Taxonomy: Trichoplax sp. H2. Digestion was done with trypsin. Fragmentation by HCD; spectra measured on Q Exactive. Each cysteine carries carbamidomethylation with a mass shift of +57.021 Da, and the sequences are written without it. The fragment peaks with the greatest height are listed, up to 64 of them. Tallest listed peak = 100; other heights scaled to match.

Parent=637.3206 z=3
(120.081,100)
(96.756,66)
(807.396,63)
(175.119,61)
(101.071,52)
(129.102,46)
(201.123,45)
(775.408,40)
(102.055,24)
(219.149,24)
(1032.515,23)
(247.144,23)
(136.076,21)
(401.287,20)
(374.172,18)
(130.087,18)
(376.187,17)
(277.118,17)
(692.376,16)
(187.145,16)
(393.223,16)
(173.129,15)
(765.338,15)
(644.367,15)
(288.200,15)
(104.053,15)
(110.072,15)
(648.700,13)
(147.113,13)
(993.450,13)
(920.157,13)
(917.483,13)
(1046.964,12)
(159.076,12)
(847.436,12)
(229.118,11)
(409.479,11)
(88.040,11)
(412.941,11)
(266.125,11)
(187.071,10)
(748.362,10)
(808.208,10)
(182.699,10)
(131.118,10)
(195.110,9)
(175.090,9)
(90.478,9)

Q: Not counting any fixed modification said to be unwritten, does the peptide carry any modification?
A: None.

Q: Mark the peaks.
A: 175.119: y1, 101.071: imm(Q), 775.408: y6, 102.055: imm(E), 1032.515: y9, 136.076: imm(Y), 401.287: y3, 374.172: b6-H2O++, 765.338: b6, 644.367: y5, 288.200: y2, 104.053: imm(M), 993.450: b8, 917.483: y8

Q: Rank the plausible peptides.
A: YRESQTIDAAMQDLLR
Posterior probability: 0.99